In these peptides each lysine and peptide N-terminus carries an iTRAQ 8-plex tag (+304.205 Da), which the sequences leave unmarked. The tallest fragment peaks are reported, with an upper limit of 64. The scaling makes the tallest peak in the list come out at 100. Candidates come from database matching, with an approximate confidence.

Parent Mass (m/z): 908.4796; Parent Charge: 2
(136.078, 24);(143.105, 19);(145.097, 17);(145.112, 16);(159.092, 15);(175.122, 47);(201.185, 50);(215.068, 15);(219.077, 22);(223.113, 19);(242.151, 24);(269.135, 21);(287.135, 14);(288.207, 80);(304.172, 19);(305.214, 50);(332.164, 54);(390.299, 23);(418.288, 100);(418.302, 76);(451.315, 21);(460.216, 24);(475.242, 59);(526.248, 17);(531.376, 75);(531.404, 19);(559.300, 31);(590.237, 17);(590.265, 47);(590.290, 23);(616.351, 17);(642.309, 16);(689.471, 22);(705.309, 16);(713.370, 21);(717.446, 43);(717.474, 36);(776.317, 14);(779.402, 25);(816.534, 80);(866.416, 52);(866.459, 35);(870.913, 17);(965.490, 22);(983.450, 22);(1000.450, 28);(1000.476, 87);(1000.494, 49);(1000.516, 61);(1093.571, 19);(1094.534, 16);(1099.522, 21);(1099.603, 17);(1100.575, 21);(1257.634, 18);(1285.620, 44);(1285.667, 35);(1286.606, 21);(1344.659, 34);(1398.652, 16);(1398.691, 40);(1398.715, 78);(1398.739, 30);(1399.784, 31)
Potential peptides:
1) ILWVPVVDDWNR (99%)
Mods: only the fixed ones
Theoretical neutral mass: 1814.9986 Da
Matched intensity: 37%
Protein match: Protein SIEVE ELEMENT OCCLUSION B (Ahy_A02g005455, A0A445E770)
Position in protein: 373-384
Species: Arachis hypogaea
Precursor neutral mass: 1814.945 Da
Identified fragments:
159.092 → Imm-W
175.122 → y1
305.214 → intact tag
390.299 → a1
418.302 → b1
475.242 → y3
526.248 → internal PVVDD
531.376 → b2
590.265 → y4
689.471 → a3
705.309 → y5
717.446 → b3
816.534 → b4
983.450 → y8-NH3
1000.476 → y8
1285.620 → y10
1398.715 → y11

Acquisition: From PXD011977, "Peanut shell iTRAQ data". The sample comes from Arachis hypogaea. The sample: run type: fraction series; material: shell; extract: high-pH reversed-phase peptide fraction; itraq channels: mixed treatment conditions. Protease: trypsin. The measurements were made on TripleTOF 5600.